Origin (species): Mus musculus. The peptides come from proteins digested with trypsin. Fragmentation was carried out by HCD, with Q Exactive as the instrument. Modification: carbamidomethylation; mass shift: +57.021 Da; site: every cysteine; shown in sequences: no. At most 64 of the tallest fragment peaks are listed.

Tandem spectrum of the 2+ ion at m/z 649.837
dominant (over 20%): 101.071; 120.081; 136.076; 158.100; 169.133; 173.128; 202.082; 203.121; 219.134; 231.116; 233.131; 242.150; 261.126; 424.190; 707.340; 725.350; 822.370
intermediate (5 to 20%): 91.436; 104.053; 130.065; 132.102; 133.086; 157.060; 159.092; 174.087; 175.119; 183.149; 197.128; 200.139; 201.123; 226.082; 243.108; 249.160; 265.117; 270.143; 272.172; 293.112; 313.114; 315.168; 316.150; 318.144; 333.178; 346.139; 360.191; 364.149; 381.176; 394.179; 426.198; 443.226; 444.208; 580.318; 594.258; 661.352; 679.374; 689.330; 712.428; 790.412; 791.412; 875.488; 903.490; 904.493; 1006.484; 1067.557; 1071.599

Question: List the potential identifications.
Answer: M(ox)IYSTLLQNSI (prob. 99%)

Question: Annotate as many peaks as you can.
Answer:
| m/z | ion |
|---|---|
| 101.071 | imm Q |
| 104.053 | imm M |
| 132.102 | y1 |
| 136.076 | imm Y |
| 197.128 | b2-CH4SO |
| 201.123 | y2-H2O |
| 219.134 | y2 |
| 233.131 | a2 |
| 261.126 | b2 |
| 315.168 | y3-H2O |
| 316.150 | y3-NH3 |
| 333.178 | y3 |
| 360.191 | b3-CH4SO |
| 424.190 | b3 |
| 443.226 | y4-H2O |
| 444.208 | y4-NH3 |
| 594.258 | b5-H2O |
| 661.352 | b6-CH4SO |
| 707.340 | b6-H2O |
| 725.350 | b6 |
| 875.488 | y8 |

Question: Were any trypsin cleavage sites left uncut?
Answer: None present.